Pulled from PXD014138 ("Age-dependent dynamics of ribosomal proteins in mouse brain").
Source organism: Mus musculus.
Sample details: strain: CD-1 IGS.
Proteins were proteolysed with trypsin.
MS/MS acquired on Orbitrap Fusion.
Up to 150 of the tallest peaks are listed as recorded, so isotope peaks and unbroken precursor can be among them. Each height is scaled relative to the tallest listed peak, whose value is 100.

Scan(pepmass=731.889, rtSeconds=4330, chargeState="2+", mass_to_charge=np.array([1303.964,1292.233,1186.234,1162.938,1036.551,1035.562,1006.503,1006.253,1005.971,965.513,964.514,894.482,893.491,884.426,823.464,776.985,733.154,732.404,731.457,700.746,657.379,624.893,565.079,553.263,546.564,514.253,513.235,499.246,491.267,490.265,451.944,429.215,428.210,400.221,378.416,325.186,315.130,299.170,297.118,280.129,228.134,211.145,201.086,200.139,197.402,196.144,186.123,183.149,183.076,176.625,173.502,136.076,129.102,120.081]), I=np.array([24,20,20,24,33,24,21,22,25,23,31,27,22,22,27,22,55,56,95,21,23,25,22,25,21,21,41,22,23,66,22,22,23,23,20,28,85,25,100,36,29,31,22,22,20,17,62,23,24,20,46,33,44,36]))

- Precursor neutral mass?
  It is 1461.763 Da, since (m/z − 1.00728) × 2 gives that value.

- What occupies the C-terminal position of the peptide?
  F (phenylalanine).

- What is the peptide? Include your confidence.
  EANLAAAFGKPINF - 99%

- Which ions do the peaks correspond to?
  [(280.129, "y_2"), (490.265, "y_4"), (893.491, "y_8"), (964.514, "y_9"), (1035.562, "y_10"), (201.086, "b_2"), (315.130, "b_3"), (428.210, "b_4"), (499.246, "b_5"), (183.076, "b_2-H2O"), (297.118, "b_3-H2O"), (553.263, "b_6-NH3"), (299.170, "internal ANL"), (325.186, "internal PIN"), (120.081, "immonium F"), (491.267, "y_4 iso1"), (965.513, "y_9 iso1")]